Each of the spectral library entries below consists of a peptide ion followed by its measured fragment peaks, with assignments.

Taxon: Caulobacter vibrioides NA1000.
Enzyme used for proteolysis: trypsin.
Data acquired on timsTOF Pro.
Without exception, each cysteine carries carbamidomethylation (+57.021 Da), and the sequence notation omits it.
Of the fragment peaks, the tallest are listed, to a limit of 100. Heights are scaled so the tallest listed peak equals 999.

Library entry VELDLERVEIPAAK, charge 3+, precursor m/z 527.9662
200.313	51	?
213.091	49	?
258.156	37	?
289.190	45	y3
302.153	41	?
312.209	35	?
321.178	44	?
328.201	59	?
340.679	54	?
342.204	60	b3
366.683	85	?
366.698	60	?
368.231	44	y4-H2O
383.191	39	?
386.247	239	y4
387.237	165	?
408.757	56	?
413.673	45	?
416.209	62	?
420.218	37	?
425.193	37	?
428.209	39	?
435.178	39	?
435.264	39	?
442.143	37	?
453.247	38	?
456.185	36	?
468.261	38	?
471.274	39	?
476.144	36	?
477.770	39	b8++
489.194	52	?
494.307	39	?
499.252	48	?
500.321	41	?
501.246	36	?
506.789	53	y9++
510.306	53	?
510.704	42	?
511.273	60	?
516.769	37	?
516.921	36	?
519.274	57	?
520.325	42	?
522.603	56	?
529.741	39	?
532.157	41	?
532.171	56	?
533.802	44	?
543.291	52	?
549.309	37	?
550.304	49	?
563.336	213	y10++
568.824	44	?
581.337	37	?
611.847	68	y11-H2O++
613.330	43	?
627.351	108	?
628.367	78	y6
633.347	39	?
640.377	35	?
648.340	35	?
658.411	43	?
660.387	42	?
668.887	47	y12-NH3++
679.395	61	?
695.377	36	?
740.434	76	?
742.360	55	?
743.376	48	?
756.379	43	?
764.401	35	?
786.378	39	?
811.500	128	?
817.505	55	?
827.471	158	?
847.420	43	?
854.474	43	?
855.449	213	b7
857.469	51	?
871.446	102	?
872.485	55	?
881.520	44	?
938.509	49	?
940.549	41	?
942.539	37	?
943.561	37	?
956.494	48	?
967.500	49	?
968.545	213	?
984.508	81	?
1055.539	116	?
1079.555	43	?
1097.602	51	?
1098.605	92	?
1208.681	63	?
1240.690	447	y11
1353.774	999	y12
1463.795	215	?
1482.818	807	y13
Posterior probability: 0.99

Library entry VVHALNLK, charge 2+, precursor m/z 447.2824
177.553	12	?
209.103	42	int(HA)
237.133	64	int(VH)
243.187	16	?
255.142	19	?
260.195	17	y2
276.287	21	?
277.169	16	?
288.183	12	?
289.165	22	?
291.189	11	?
296.196	15	?
299.171	139	int(ALN)
304.177	43	?
305.172	19	?
305.185	19	?
306.105	22	?
308.171	22	int(VHA)
309.171	48	b6-NH3++
314.148	17	?
318.190	34	b3-H2O
319.198	19	?
322.185	55	int(HAL)
327.154	20	?
336.202	220	b3
339.199	23	?
341.223	29	?
348.213	729	y6++
353.206	12	?
355.212	15	?
357.213	52	y3-NH3
369.216	20	?
370.249	19	?
371.237	15	?
374.235	64	y3
377.189	14	?
379.243	15	a4
386.214	17	?
387.955	12	?
388.738	12	?
390.245	13	?
390.661	14	?
390.733	21	?
391.212	14	?
395.250	22	?
400.256	13	?
407.243	163	b4
408.233	21	?
412.257	69	int(ALNL)
418.219	25	?
419.193	13	?
421.256	22	int(VHAL)
429.262	18	?
431.239	14	?
434.184	15	?
436.231	362	int(HALN)
438.769	17	p-NH3++
454.235	29	?
457.261	12	?
460.252	23	?
463.206	15	?
464.228	26	?
470.300	16	y4-NH3
487.324	297	y4
492.328	22	a5
498.294	16	?
501.292	13	?
505.300	13	?
508.298	15	?
520.320	55	b5
531.302	15	?
535.300	92	?
541.330	19	y5-NH3
546.284	12	?
549.310	232	?
558.361	469	y5
561.364	17	?
565.309	16	?
567.324	78	?
589.348	12	?
606.371	47	a6
614.354	15	?
620.383	16	?
631.352	12	?
634.367	117	b6
635.345	11	?
649.360	11	?
666.387	13	?
676.399	13	?
677.408	34	?
678.388	29	y6-NH3
682.371	17	?
695.418	999	y6
697.889	11	?
702.431	14	?
749.453	19	?
750.480	17	?
794.490	204	y7
858.460	14	?
893.554	99	p
Posterior probability: 0.99

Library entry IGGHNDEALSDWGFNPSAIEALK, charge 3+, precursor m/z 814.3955
262.120	16	int(FN)
319.143	31	?
359.137	32	int(DWG)
446.164	18	int(SDWG)
460.276	54	y4
463.262	14	y9-NH3++
471.768	60	y9++
479.237	13	b5
498.255	16	int(PSAIE)
505.228	45	?
506.198	10	?
555.249	46	b11++
556.793	11	?
569.292	19	int(PSAIEA)
573.359	33	y5
576.243	12	b6-H2O
580.303	11	?
591.744	16	?
593.259	17	?
620.259	14	?
621.248	15	?
627.278	19	?
633.785	35	?
634.805	10	?
640.284	16	?
644.399	36	y6
661.322	38	?
666.843	37	y12++
681.318	10	?
707.283	20	?
723.307	43	b7
724.323	19	?
731.436	69	y7
750.370	12	?
766.349	11	a8
774.408	17	?
776.332	15	b8-H2O
794.347	55	b8
798.843	19	b15-NH3++
824.436	20	y15++
828.481	499	y8
832.485	12	?
845.462	10	?
850.407	30	?
856.369	12	?
862.440	16	?
863.431	15	?
890.426	23	?
899.944	11	?
907.424	81	b9
908.473	40	?
926.417	10	?
942.523	174	y9
942.529	56	?
953.485	17	?
956.969	21	?
994.447	37	b10
1013.539	60	?
1089.592	35	y10
1090.584	56	?
1091.477	55	b21++
1109.483	91	b11
1111.556	12	?
1123.504	36	?
1123.533	18	?
1128.570	13	?
1146.614	104	y11
1250.550	17	?
1267.573	100	a12
1295.558	76	b12
1299.563	15	?
1314.649	27	?
1332.687	89	y12
1334.576	35	b13-H2O
1352.585	147	b13
1369.639	12	?
1429.656	50	?
1453.639	14	?
1471.657	55	a14
1499.652	122	b14
1534.752	28	y14
1568.702	17	?
1613.698	154	b15
1636.821	13	?
1639.703	16	?
1667.796	23	?
1755.696	14	?
1763.733	15	?
1880.933	20	?
1911.928	24	?
1980.881	20	?
2100.010	18	?
2164.950	10	b21-NH3
2294.090	39	?
2343.118	84	?
2343.130	17	?
2407.121	22	?
2423.150	183	?
2441.746	26	?
2442.187	999	?
Posterior probability: 0.99